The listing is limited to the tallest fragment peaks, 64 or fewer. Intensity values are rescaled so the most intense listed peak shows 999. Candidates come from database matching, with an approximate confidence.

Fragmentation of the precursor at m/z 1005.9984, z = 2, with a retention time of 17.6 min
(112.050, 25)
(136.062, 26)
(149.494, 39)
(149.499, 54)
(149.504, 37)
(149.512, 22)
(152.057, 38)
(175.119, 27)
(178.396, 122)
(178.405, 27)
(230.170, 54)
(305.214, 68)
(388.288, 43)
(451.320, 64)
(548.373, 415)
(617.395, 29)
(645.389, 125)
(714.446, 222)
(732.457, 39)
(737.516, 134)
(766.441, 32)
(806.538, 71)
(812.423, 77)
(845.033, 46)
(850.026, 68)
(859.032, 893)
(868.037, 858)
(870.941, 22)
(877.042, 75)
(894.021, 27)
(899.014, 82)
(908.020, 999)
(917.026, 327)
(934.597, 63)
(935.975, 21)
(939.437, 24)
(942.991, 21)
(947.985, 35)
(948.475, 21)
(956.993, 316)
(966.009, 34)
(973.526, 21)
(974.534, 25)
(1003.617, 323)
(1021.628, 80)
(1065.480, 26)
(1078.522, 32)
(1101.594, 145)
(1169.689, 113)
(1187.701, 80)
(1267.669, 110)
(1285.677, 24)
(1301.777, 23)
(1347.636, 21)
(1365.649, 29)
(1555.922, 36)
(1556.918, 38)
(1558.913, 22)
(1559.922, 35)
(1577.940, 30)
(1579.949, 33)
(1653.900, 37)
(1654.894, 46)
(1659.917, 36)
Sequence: (tmtpro)-K(tmtpro)S(ph)QS(ph)PS(ph)PK(tmtpro)
Estimated probability: 0.98
Mods: a TMTpro tag on the N-terminus, a TMTpro tag on K1, phosphorylation on S2, phosphorylation on S4, phosphorylation on S6 and a TMTpro tag on K8 | Chemical formula: C60[13C]21H141N14[15N]6O31P3 | Theoretical neutral mass: 2009.9811 Da | Mass error: +0.6 ppm | Share of listed intensity explained: 23% | Bond coverage: 4 of 7 | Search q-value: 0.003 | Source protein: Protein SCAF11 (SCAF11, Q99590) | Observed mass: 2009.982 Da
Marked peaks: 451.320 (y(1) +K(tmtpro)), 548.373 (y(2) +P), 812.423 (y(4) +PS(ph)), 737.516 (b(1) +(tmtpro)-K(tmtpro)), 617.395 (y(3)-H3PO4), 714.446 (y(4)-H3PO4), 806.538 (b(2)-H3PO4), 934.597 (b(3)-H3PO4), 1101.594 (b(4)-H3PO4), 1365.649 (b(6)-H3PO4), 956.993 (prec-H3PO4++), 305.214 (tag ion)

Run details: Species sampled: Homo sapiens. Experimental condition: extract: phosphopeptide enrichment (Fe-NTA). Proteins were digested with trypsin. Mass spectrometer Orbitrap Fusion Lumos, fragmentation HCD.